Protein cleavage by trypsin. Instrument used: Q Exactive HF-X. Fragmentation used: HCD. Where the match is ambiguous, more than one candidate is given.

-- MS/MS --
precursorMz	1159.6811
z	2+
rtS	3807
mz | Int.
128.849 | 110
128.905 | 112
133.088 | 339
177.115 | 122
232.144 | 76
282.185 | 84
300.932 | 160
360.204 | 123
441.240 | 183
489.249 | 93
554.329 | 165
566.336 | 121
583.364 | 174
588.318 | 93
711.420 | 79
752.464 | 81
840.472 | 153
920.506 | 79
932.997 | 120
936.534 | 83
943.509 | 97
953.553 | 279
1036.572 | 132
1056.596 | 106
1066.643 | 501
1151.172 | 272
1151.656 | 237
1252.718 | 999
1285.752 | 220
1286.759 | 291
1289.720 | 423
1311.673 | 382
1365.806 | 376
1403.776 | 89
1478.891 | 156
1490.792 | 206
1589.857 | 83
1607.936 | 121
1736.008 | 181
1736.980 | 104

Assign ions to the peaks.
{"232.14": "y2", "360.20": "y3", "489.25": "y4", "588.32": "y5", "943.51": "y8", "1056.60": "y9", "1252.72": "y11", "1365.81": "y12", "1478.89": "y13", "1607.94": "y14", "1736.01": "y15", "583.36": "b5", "711.42": "b6", "840.47": "b7", "953.55": "b8", "1066.64": "b9", "752.46": "b13(2+)", "566.34": "b5-NH3", "936.53": "b8-NH3", "1151.17": "prec-NH3(2+)"}

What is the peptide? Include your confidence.
KINNIQEILPVLQQVVEQGR, probability 0.99

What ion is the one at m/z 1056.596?
You are looking at y9 at m/z 1056.596, which corresponds to the last 9 residues (LQQVVEQGR), charge 1+.

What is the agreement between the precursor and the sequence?
A theoretical m/z of 1159.6632 puts the error at +15.5 ppm.

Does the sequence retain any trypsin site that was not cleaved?
Yes; the enzyme missed 1, after K1.

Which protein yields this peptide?
Chaperonin GroEL (groL, A0A1D2LTB7, Brochothrix thermosphacta), residues 224 to 243 (other genes whose proteins hold it: 1).